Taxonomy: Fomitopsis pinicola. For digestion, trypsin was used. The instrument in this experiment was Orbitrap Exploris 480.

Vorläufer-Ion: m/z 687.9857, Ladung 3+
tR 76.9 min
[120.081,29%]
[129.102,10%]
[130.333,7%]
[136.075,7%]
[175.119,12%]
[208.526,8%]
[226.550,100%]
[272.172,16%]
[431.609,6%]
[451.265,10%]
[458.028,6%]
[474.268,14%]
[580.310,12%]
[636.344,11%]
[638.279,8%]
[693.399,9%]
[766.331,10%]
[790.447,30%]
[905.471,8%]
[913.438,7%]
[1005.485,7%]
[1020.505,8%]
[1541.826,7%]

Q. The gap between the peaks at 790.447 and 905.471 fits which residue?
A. Measured gap 115.024 versus residue mass 115.027: a match to aspartate (D).

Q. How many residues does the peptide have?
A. A total of 16 residues.

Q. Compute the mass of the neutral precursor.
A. Using (m/z − 1.00728) × 3, the mass is 2060.935 Da.

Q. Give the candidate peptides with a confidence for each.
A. EHEIEQFEDDPLEYIR (confidence 99%)

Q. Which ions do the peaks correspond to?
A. [(120.081, "imm. F"), (136.075, "imm. Y"), (175.119, "y_1"), (451.265, "y_3"), (580.310, "y_4"), (638.279, "b_5"), (693.399, "y_5"), (766.331, "b_6"), (790.447, "y_6"), (905.471, "y_7"), (1020.505, "y_8")]

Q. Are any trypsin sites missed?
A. Missed cleavages: none.

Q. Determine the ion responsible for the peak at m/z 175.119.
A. Ion y_1 is the peak at m/z 175.119: the last residue (R), charge 1+.

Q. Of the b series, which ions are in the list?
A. b5 and b6.